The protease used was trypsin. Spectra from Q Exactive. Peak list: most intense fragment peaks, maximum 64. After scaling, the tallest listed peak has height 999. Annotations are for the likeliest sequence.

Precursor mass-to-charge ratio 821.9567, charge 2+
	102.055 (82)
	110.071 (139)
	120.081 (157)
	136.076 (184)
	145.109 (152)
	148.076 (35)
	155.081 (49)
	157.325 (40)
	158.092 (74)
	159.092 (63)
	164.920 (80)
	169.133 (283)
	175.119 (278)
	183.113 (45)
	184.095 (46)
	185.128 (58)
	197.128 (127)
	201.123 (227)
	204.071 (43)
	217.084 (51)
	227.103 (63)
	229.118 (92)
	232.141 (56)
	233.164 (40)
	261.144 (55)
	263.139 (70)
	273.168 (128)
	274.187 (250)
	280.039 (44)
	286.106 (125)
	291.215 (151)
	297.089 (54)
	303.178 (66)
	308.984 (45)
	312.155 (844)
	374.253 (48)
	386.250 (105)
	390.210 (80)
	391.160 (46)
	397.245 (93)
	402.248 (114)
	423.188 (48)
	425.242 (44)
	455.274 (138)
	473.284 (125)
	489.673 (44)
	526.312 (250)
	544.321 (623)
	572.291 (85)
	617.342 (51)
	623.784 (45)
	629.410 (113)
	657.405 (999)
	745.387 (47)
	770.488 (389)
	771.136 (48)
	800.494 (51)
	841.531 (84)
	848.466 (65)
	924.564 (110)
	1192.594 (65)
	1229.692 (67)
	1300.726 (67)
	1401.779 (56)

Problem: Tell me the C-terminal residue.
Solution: That is glutamate (E).

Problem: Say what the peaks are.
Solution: y2 (261.144), y5 (572.291), b1 (273.168), b2 (386.250), b3 (473.284), b4 (544.321), b5 (657.405), b6 (770.488), b7 (841.531), b3-H2O (455.274), b4-H2O (526.312), b8-H2O (924.564), a5 (629.410), int(PVD) (312.155), int(PVDI) (425.242), imm(E) (102.055), cleaved tag (145.109)

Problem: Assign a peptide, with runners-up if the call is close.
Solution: (itraq4)-QLSALIATEPVDIE 99%